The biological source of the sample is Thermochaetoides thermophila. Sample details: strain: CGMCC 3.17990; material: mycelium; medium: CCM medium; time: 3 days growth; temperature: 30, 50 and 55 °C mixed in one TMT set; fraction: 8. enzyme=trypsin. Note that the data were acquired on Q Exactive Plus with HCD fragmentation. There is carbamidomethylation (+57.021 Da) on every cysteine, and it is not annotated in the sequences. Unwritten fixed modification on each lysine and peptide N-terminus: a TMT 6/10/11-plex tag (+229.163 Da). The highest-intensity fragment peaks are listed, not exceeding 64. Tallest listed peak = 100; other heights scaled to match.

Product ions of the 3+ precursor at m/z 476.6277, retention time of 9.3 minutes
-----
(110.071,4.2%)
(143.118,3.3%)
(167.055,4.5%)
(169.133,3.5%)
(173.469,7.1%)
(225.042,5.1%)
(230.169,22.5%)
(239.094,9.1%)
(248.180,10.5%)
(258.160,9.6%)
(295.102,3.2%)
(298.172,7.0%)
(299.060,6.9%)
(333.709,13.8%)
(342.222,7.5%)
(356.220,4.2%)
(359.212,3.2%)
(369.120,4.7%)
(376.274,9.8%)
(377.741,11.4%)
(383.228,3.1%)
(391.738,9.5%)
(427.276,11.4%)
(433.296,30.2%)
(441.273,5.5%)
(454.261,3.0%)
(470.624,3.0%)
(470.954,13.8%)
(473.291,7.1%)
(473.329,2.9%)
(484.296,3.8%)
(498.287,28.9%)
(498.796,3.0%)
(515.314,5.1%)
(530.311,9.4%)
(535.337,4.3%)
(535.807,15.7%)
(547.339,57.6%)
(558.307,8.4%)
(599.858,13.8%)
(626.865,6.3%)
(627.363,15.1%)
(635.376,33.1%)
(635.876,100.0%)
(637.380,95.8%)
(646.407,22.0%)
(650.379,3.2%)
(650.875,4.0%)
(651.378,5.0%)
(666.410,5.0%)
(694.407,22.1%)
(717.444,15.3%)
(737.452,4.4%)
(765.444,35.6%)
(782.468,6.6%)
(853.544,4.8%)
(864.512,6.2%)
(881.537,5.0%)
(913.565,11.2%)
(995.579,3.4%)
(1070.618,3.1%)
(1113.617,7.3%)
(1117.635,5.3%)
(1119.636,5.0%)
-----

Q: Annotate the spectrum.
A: 376.274 is y1 +K, 433.296 is y2 +G, 547.339 is y3 +N, 646.407 is y4 +V, 717.444 is y5 +A, 913.565 is y7 +PV, 535.337 is y8²⁺ +R, 359.212 is b1 +E, 515.314 is b2 +R, 258.160 is b2²⁺, 356.220 is b4²⁺ +PV, 782.468 is b5 +A, 391.738 is b5²⁺, 881.537 is b6 +V, 441.273 is b6²⁺, 995.579 is b7 +N, 530.311 is y3-NH3, 298.172 is b3-NH3²⁺, 694.407 is b4-NH3, 765.444 is b5-NH3, 383.228 is b5-NH3²⁺, 864.512 is b6-NH3, 853.544 is a6, 470.624 is parent-H2O³⁺, 470.954 is parent-NH3³⁺, 230.169 is cleaved tag

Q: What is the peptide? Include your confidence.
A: ERPVAVNGK
ID confidence: high

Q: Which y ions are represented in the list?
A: y1, y2, y3, y4, y5, y7 and y8.

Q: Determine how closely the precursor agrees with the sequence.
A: That is an error of -3.4 ppm, since the calculated m/z is 476.6293.

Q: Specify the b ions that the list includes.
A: b1, b2, b4, b5, b6 and b7.